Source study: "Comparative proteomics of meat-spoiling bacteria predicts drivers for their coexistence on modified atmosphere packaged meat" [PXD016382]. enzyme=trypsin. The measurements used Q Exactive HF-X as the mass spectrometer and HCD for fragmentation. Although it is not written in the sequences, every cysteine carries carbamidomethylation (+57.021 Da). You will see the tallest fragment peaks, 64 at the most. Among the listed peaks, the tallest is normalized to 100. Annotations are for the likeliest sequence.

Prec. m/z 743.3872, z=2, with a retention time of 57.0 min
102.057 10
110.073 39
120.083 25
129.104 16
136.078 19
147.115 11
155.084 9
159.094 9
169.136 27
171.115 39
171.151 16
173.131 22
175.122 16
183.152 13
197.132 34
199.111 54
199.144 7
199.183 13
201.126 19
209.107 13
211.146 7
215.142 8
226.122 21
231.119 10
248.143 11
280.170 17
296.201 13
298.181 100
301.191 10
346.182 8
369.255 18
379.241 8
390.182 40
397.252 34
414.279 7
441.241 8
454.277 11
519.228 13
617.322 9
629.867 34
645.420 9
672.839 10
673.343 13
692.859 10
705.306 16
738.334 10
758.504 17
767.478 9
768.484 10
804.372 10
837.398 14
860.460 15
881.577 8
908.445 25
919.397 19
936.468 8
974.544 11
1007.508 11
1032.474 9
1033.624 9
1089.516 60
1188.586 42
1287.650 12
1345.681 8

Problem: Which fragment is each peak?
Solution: y3 +HAY (390.182), y4 +E (519.228), y5 +W (705.306), y6 +V (804.372), y7 +D (919.397), y9 +GI (1089.516), y10 +V (1188.586), y11 +V (1287.650), y12²⁺ +P (692.859), b2 +TP (199.111), b3 +V (298.181), b4 +V (397.252), b5 +G (454.277), b11²⁺ (617.322), b3-H2O (280.170), b4-H2O (379.241), a2 (171.115), a4 (369.255), internal PV-CO (169.136), internal PV (197.132), internal HA (209.107), internal PVV (296.201), imm E (102.057), imm H (110.073), imm Y (136.078), imm W (159.094)

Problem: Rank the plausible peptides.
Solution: TPVVGIDVWEHAY
Conf.: 0.99